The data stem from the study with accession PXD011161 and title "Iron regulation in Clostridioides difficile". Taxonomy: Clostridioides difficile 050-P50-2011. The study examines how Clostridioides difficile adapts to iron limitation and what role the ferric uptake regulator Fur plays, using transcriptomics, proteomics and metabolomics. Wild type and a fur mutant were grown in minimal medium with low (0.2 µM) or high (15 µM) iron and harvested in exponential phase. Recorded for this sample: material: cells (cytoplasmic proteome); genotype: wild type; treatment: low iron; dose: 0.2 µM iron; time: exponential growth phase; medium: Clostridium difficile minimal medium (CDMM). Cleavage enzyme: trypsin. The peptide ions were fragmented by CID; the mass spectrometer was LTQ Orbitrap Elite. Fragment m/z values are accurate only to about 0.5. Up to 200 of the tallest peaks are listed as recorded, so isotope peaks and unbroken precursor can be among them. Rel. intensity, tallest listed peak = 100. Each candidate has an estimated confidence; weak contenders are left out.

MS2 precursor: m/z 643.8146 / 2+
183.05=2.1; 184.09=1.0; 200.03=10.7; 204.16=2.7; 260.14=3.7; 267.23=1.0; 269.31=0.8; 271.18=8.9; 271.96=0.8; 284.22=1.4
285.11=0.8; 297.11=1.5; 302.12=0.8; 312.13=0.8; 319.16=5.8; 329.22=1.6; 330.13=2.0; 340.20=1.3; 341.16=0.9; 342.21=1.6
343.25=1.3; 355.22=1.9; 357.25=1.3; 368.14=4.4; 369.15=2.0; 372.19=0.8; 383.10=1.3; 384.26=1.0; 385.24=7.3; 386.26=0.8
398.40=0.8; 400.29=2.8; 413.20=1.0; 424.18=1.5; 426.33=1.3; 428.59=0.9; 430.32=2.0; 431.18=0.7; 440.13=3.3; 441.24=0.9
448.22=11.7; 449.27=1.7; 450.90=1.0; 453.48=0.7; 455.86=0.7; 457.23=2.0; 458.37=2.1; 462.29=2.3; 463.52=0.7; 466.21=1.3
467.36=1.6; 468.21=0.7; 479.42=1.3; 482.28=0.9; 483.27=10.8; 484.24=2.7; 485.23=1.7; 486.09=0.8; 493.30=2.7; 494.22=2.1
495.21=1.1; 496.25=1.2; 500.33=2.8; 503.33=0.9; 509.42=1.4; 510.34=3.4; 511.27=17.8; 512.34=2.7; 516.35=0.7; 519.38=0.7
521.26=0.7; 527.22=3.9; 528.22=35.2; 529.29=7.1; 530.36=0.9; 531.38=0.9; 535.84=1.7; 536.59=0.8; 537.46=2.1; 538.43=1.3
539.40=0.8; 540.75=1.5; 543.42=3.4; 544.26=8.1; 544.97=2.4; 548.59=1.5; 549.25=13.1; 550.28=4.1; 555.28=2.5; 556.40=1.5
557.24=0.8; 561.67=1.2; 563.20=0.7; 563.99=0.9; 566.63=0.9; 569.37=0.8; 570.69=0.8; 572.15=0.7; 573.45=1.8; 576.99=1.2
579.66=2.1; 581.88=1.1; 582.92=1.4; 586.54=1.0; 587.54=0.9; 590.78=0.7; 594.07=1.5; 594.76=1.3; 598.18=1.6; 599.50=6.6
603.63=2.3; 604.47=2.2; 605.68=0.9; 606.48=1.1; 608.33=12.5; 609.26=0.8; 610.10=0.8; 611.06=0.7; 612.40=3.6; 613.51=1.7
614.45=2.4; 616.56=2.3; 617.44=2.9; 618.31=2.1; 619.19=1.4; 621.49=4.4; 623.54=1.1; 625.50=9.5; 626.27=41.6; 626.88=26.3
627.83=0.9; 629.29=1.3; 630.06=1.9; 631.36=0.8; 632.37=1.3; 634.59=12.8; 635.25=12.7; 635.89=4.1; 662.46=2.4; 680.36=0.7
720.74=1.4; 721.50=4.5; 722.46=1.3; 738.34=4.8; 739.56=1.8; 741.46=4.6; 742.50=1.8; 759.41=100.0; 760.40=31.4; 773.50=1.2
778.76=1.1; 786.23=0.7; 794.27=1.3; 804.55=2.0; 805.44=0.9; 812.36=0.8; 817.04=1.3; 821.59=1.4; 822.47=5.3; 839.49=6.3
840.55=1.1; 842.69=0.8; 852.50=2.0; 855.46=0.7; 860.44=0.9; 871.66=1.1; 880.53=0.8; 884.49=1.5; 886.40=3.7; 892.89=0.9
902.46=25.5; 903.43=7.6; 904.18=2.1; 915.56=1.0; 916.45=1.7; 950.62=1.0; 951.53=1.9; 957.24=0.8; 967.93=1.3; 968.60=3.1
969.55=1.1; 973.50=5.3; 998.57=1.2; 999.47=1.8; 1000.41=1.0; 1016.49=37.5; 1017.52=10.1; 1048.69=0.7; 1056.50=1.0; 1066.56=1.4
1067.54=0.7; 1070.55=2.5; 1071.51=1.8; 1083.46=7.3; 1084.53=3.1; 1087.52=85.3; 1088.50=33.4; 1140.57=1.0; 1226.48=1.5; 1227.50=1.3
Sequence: AQANE(me)PLTEDGK (confidence 0.90)
Modifications: methylation on E5; Precursor error: -0.3 ppm; Share of listed intensity explained: 63%; Bonds covered: 9 of 11; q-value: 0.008; Protein: DNA-directed RNA polymerase subunit beta (rpoB, Q18CF1); Organism: Clostridioides difficile; Precursor neutral mass: 1285.615 Da; Order not shown by the fragments: A1-Q2, G11-K12
Peak annotations: 183.05 [b2-NH3], 200.03 [b2], 204.16 [y2], 271.18 [b3], 319.16 [y3], 368.14 [b4-NH3], 385.24 [b4], 386.26 [b4 isotope], 448.22 [y4], 449.27 [y4 isotope], 510.34 [b5-H2O], 511.27 [b5-NH3], 512.34 [b5-NH3 isotope], 528.22 [b5], 529.29 [b5 isotope], 544.26 [y10^2+], 549.25 [y5], 550.28 [y5 isotope], 608.33 [y11^2+ or b6-NH3], 625.50 [b6], 634.59 [parent-H2O^2+], 662.46 [y6], 738.34 [b7], 741.46 [y7-H2O], 742.50 [y7-H2O isotope], 759.41 [y7], 760.40 [y7 isotope], 822.47 [b8-NH3], 839.49 [b8], 840.55 [b8 isotope], 902.46 [y8], 903.43 [y8 isotope], 968.60 [b9], 969.55 [b9 isotope], 1016.49 [y9], 1017.52 [y9 isotope], 1070.55 [y10-NH3], 1071.51 [y10-NH3 isotope], 1083.46 [b10], 1084.53 [b10 isotope], 1087.52 [y10], 1088.50 [y10 isotope]